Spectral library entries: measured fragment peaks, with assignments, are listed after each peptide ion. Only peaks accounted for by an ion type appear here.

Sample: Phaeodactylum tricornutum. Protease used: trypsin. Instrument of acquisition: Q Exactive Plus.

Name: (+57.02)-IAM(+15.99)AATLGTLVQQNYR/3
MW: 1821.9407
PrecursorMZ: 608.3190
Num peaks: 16
136.076 100 immonium Y
143.118 59 a1
158.092 20 y1-NH3
171.112 16 b1
175.119 69 y1
214.155 15 a2
242.150 19 b2
244.129 18 int AAT
325.186 16 b3-CH4SO
389.186 17 b3
580.285 23 y4
614.296 36 b6-H2O
708.340 39 y5
727.381 19 b7-H2O
807.410 49 y6
1078.563 18 y9
Est. probability: 0.85

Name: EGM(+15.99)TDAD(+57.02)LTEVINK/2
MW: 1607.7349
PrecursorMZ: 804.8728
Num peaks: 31
129.102 68 y1-H2O
130.086 17 y1-NH3
147.112 48 y1
169.060 11 b2-H2O
187.071 13 b2
213.160 10 int VI
217.082 12 int TD
228.133 14 int IN
244.092 15 int AD(+57.02)
244.128 17 y2-NH3
261.155 100 y2
270.108 21 b3-CH4SO
286.139 14 int D(+57.02)L
316.095 83 b3-H2O
330.164 11 int TEV
334.106 27 b3
359.118 12 int DAD(+57.02)
374.239 61 y3
417.143 15 b4-H2O
443.247 12 int LTEV
473.307 32 y4
532.168 22 b5-H2O
602.352 23 y5
603.208 12 b6-H2O
703.399 40 y6
775.255 14 b7-H2O
816.480 16 y7
988.527 33 y8
1059.570 29 y9
1174.590 23 y10
1275.641 21 y11
Est. probability: 0.90